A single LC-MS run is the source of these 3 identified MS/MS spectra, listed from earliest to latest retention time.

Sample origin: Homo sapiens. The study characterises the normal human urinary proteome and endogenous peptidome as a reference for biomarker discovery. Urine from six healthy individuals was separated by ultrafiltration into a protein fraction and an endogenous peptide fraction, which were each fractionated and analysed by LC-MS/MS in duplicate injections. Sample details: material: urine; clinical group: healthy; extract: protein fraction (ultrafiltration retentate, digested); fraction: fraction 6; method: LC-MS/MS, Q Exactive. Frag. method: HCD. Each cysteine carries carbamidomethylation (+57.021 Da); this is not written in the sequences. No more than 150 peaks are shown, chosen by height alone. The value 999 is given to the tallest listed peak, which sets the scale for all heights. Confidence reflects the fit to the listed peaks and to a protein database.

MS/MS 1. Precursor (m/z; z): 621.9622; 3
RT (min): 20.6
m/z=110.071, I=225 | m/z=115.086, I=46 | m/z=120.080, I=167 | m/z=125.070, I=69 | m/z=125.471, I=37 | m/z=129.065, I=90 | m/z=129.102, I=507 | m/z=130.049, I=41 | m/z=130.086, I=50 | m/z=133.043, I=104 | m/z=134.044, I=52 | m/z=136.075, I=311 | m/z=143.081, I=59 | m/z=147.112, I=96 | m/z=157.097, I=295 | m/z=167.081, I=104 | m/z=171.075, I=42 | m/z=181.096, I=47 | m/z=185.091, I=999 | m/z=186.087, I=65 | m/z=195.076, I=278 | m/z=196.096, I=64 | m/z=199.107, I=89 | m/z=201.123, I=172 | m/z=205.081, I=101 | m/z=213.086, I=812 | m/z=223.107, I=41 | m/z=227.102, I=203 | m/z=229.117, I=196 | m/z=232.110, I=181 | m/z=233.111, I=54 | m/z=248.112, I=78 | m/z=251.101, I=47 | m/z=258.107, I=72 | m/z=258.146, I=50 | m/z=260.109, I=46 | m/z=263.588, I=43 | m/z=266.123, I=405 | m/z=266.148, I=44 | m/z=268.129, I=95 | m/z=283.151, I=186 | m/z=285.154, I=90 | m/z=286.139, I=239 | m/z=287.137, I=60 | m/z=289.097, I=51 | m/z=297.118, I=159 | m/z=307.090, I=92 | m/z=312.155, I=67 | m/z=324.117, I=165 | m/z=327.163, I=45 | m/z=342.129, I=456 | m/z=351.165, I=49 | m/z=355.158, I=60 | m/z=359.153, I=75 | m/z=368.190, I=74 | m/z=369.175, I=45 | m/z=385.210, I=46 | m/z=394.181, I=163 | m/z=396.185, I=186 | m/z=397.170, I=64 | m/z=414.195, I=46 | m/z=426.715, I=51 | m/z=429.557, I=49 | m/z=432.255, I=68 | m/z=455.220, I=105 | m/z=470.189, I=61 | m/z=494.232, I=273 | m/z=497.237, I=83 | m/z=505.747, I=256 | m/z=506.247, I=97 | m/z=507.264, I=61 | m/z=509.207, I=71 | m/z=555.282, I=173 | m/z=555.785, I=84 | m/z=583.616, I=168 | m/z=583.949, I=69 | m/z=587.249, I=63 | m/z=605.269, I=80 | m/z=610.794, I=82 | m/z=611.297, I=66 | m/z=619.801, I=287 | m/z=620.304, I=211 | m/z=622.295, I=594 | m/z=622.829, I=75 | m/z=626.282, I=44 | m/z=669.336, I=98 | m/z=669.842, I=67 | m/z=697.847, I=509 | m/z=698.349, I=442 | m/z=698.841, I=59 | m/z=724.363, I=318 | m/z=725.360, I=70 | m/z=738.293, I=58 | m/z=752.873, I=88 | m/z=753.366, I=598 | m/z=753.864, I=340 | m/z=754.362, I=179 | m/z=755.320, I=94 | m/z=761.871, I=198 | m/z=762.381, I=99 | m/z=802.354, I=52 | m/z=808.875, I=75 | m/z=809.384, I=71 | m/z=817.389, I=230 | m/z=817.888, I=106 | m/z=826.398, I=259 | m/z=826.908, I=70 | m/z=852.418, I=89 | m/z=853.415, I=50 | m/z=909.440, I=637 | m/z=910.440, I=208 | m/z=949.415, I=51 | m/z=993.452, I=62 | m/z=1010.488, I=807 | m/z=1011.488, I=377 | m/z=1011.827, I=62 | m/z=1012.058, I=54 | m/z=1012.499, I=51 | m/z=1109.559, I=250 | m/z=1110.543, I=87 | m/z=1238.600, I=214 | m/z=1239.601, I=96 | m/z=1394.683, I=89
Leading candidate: DPEQGVEVTGQYEREK - almost certain, 99%
Identified fragments:
* 129.10 = y1-18
* 130.09 = y1-17
* 136.08 = Y immonium
* 147.11 = y1
* 157.10 = int(GV)
* 185.09 = a2
* 186.09 = int(QG)
* 195.08 = b2-18
* 199.11 = int(PE-28)
* 201.12 = int(VT)
* 213.09 = b2
* 227.10 = int(PE)
* 229.12 = int(VE)
* 258.11 = int(EQ)
* 258.15 = y2-18
* 268.13 = int(GVE-18)
* 285.15 = int(QGV)
* 286.14 = int(GVE)
* 287.14 = int(TGQ)
* 324.12 = b3-18
* 342.13 = b3
* 355.16 = int(PEQ)
* 385.21 = int(GVEV)
* 414.20 = int(EQGV)
* 426.72 = y6^2
* 432.26 = y3
* 455.22 = y7^2
* 470.19 = b4
* 497.24 = y8-17^2
* 505.75 = y8^2
* 506.25 = y8^2 isotope
* 555.28 = y9^2
* 555.79 = y9^2 isotope
* 583.62 = y15^3
* 583.95 = y15^3 isotope
* 610.79 = y10-18^2
* 611.30 = y10-18^2 isotope
* 619.80 = y10^2
* 620.30 = y10^2 isotope
* 626.28 = b6
* 669.34 = y11^2
* 669.84 = y11^2 isotope
* 697.85 = y12^2
* 698.35 = y12^2 isotope
* 724.36 = y5
* 725.36 = y5 isotope
* 738.29 = b7-17
* 752.87 = y13-18^2
* 753.37 = y13-17^2
* 753.86 = y13-17^2 isotope
* 754.36 = y13-17^2 2nd isotope
* 755.32 = b7
* 761.87 = y13^2
* 817.39 = y14-18^2
* 817.89 = y14-18^2 isotope
* 826.40 = y14^2
* 852.42 = y6
* 853.42 = y6 isotope
* 909.44 = y7
* 910.44 = y7 isotope
* 993.45 = y8-17
* 1010.49 = y8
* 1011.49 = y8 isotope
* 1012.50 = y8 2nd isotope
* 1109.56 = y9
* 1238.60 = y10
* 1239.60 = y10 isotope
* 1394.68 = y12

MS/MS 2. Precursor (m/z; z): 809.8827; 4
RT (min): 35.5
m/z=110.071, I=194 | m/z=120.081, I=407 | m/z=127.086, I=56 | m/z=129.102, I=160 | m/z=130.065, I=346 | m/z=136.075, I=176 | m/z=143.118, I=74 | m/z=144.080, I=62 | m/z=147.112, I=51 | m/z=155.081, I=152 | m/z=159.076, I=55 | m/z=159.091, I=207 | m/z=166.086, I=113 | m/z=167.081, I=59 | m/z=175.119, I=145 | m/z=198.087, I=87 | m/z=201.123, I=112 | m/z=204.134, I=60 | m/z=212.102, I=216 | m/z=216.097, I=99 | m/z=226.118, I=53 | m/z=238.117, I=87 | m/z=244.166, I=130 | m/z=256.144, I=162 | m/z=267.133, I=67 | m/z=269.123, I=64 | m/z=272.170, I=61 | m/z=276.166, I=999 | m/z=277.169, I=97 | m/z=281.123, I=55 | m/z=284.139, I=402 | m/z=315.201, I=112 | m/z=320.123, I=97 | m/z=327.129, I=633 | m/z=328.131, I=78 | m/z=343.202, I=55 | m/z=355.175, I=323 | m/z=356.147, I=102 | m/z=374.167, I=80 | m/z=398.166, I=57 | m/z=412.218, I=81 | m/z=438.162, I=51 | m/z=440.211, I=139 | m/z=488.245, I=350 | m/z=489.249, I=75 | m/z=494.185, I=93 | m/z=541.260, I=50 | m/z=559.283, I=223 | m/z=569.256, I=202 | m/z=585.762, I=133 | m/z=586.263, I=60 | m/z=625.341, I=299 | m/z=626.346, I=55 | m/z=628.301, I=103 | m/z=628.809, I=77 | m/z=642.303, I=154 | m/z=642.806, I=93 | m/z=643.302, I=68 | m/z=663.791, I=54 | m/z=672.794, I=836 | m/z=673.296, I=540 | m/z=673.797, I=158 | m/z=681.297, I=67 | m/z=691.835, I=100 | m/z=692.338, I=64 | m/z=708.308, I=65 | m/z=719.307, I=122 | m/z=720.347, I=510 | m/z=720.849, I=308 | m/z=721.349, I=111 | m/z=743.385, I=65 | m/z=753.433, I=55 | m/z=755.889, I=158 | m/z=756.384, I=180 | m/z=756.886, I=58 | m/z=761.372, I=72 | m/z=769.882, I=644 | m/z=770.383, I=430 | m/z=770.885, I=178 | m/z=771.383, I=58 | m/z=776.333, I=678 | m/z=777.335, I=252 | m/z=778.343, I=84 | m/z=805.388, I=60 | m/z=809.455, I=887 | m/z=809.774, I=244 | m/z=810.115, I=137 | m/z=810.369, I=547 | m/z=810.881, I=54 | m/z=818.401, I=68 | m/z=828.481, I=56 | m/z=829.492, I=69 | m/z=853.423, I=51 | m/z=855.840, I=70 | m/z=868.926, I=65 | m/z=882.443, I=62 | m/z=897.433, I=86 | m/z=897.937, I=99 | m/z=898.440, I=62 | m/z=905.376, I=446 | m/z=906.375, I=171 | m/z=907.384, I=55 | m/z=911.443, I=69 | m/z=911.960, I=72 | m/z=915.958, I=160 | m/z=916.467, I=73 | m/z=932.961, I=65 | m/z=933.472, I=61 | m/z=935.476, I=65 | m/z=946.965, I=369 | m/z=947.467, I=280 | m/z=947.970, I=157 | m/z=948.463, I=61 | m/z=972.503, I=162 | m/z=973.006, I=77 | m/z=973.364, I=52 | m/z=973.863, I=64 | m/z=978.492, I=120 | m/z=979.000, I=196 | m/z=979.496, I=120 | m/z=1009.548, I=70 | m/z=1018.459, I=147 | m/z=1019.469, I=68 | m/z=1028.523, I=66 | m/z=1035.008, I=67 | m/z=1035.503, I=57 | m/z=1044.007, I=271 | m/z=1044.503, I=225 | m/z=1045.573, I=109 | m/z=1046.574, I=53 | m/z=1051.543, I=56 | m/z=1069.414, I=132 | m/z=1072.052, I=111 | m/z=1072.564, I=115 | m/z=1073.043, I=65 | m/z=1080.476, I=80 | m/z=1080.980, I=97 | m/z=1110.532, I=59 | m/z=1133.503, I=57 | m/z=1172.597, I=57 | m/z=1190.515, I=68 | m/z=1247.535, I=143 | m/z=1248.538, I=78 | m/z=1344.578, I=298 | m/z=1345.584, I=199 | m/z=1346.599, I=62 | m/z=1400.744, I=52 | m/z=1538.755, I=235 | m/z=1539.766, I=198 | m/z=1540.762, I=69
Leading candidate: FGDSSPKEGAHGLVGVPWAPGGDLEGCAPDTR - almost certain, 99%
Identified fragments:
* 110.07 = H immonium
* 120.08 = F immonium
* 127.09 = int(PG-28)
* 155.08 = int(PG)
* 159.09 = W immonium
* 175.12 = y1
* 212.10 = int(PGG)
* 226.12 = int(APG)
* 256.14 = int(PW-28)
* 276.17 = y2
* 277.17 = y2 isotope
* 284.14 = int(PW)
* 320.12 = b3
* 327.13 = int(PGGD)
* 328.13 = int(PGGD) isotope
* 355.18 = int(PWA)
* 374.17 = y3-17
* 412.22 = int(PKEG)
* 440.21 = int(PGGDL)
* 488.25 = y4
* 489.25 = y4 isotope
* 494.19 = b5
* 559.28 = y5
* 569.26 = int(PGGDLE)
* 585.76 = b12^2
* 586.26 = b12^2 isotope
* 642.30 = b13^2
* 642.81 = b13^2 isotope
* 643.30 = b13^2 2nd isotope
* 663.79 = y13-18^2
* 672.79 = y13^2
* 673.30 = y13^2 isotope
* 673.80 = y13^2 2nd isotope
* 691.84 = b14^2
* 692.34 = b14^2 isotope
* 708.31 = y14^2
* 719.31 = y6
* 720.35 = b15^2
* 720.85 = b15^2 isotope
* 721.35 = b15^2 2nd isotope
* 761.37 = b16-17^2
* 769.88 = b16^2
* 770.38 = b16^2 isotope
* 770.89 = b16^2 2nd isotope
* 771.38 = b16^2 3rd isotope
* 776.33 = y7
* 777.34 = y7 isotope
* 778.34 = y7 2nd isotope
* 818.40 = b17^2
* 905.38 = y8
* 906.38 = y8 isotope
* 907.38 = y8 2nd isotope
* 911.44 = b18^2
* 946.97 = b19^2
* 947.47 = b19^2 isotope
* 947.97 = b19^2 2nd isotope
* 948.46 = b19^2 3rd isotope
* 1018.46 = y9
* 1019.47 = y9 isotope
* 1044.01 = b22-17^2
* 1044.50 = b22-17^2 isotope
* 1190.52 = y11
* 1247.54 = y12
* 1248.54 = y12 isotope
* 1344.58 = y13
* 1345.58 = y13 isotope
* 1346.60 = y13 2nd isotope
* 1538.76 = b16
* 1539.77 = b16 isotope
* 1540.76 = b16 2nd isotope

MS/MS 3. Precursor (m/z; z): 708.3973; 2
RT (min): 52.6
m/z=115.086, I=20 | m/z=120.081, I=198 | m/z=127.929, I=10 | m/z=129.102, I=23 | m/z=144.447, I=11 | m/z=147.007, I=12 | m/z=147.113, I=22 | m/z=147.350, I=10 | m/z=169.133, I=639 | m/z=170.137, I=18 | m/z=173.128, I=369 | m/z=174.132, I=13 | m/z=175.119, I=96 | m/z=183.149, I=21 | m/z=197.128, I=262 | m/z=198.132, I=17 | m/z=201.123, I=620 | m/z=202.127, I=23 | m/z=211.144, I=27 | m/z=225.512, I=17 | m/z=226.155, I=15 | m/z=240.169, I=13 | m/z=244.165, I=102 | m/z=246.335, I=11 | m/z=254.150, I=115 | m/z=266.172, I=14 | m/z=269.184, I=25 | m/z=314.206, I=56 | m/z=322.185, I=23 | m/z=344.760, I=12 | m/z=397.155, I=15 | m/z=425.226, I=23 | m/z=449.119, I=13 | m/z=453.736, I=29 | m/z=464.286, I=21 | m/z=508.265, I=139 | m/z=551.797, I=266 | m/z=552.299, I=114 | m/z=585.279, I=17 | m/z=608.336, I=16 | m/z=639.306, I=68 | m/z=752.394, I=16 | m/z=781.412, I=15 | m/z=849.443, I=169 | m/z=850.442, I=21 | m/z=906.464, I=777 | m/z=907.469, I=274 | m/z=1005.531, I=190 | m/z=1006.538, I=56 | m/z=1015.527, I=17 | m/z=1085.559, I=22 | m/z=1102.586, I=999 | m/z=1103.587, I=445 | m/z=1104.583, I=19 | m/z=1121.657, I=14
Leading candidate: SLIPVGPIMWFR - almost certain, 99%
Identified fragments:
* 120.08 = F immonium
* 169.13 = int(PV-28)
* 170.14 = int(PV-28) isotope
* 173.13 = a2
* 174.13 = a2 isotope
* 175.12 = y1
* 183.15 = int(IP-28)
* 197.13 = int(PV)
* 198.13 = int(PV) isotope
* 201.12 = b2
* 202.13 = b2 isotope
* 211.14 = int(IP)
* 254.15 = int(PVG)
* 314.21 = b3
* 322.19 = y2
* 425.23 = y6^2
* 453.74 = y7^2
* 464.29 = int(PVGPI)
* 508.27 = y3
* 551.80 = y9^2
* 552.30 = y9^2 isotope
* 608.34 = y10^2
* 639.31 = y4
* 752.39 = y5
* 849.44 = y6
* 850.44 = y6 isotope
* 906.46 = y7
* 907.47 = y7 isotope
* 1005.53 = y8
* 1006.54 = y8 isotope
* 1085.56 = y9-17
* 1102.59 = y9
* 1103.59 = y9 isotope
* 1104.58 = y9 2nd isotope